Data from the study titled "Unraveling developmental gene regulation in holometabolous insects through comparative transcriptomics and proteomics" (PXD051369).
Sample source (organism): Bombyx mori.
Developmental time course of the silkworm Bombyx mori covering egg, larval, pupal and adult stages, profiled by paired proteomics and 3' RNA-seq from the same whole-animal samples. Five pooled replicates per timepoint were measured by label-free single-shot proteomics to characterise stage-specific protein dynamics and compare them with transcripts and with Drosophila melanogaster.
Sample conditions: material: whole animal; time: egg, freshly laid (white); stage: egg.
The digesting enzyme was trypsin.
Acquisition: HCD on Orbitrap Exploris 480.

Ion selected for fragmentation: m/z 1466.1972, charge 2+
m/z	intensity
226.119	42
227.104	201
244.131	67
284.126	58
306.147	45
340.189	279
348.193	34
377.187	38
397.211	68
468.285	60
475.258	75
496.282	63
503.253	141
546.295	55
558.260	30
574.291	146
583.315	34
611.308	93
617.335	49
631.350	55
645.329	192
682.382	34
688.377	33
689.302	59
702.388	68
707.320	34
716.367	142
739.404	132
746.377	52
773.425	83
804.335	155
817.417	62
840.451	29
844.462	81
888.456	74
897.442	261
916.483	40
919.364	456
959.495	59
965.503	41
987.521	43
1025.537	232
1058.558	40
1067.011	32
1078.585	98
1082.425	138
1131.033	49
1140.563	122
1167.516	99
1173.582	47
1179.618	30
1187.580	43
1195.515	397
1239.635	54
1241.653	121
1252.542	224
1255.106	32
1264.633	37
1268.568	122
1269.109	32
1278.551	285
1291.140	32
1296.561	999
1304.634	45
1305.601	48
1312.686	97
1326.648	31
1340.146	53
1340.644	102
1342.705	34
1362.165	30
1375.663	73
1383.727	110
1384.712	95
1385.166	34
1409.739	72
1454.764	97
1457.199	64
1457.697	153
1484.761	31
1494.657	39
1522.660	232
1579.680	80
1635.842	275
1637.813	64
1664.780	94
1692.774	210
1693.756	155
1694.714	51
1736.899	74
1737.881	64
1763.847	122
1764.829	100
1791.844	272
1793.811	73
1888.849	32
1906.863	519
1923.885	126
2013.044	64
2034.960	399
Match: MSGEQRDDYLTPEGLVDKPELYAAAY [secure, 99%]
PTMs: none
Elemental formula: C129H195N31O45S
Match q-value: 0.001
Cleavage: one end was not made by the enzyme
Residues whose order the peaks leave open: M1-R6, P12-E13, P19-E20
Peak annotations: y5 = 558.26, y8 = 897.44, y9 = 1025.54, y10 = 1140.56, y11 = 1239.64, y13 = 1409.74, y15 = 1635.84, y16 = 1736.90, y18 = 2013.04, b6 = 689.30, b7 = 804.34, b8 = 919.36, b9 = 1082.43, b10 = 1195.52, b11 = 1296.56, b13 = 1522.66, b14 = 1579.68, b15 = 1692.77, b16 = 1791.84, b17 = 1906.86, b18 = 2034.96, b20^2+ = 1131.03, b21^2+ = 1187.58, b22^2+ = 1269.11, b23^2+ = 1304.63, b24^2+ = 1340.15, b25^2+ = 1375.66, y3-18 = 306.15, y4-18 = 377.19, y17-18^2+ = 916.48, b11-18 = 1278.55, b17-18 = 1888.85, a10 = 1167.52, a11 = 1268.57, a13 = 1494.66, a15 = 1664.78, a16 = 1763.85, prec-18^2+ = 1457.20, prec-17^2+ = 1457.70, int PE = 227.10, int DK = 244.13, int PEG = 284.13, int PEL = 340.19, int LYA = 348.19, int PEGL = 397.21, int KPEL = 468.29, int YLTP = 475.26, int PEGLV = 496.28, int PELY = 503.25, int PELYA = 574.29, int PEGLVD = 611.31, int PELYAA = 645.33, b24^2+ M+1 = 1340.64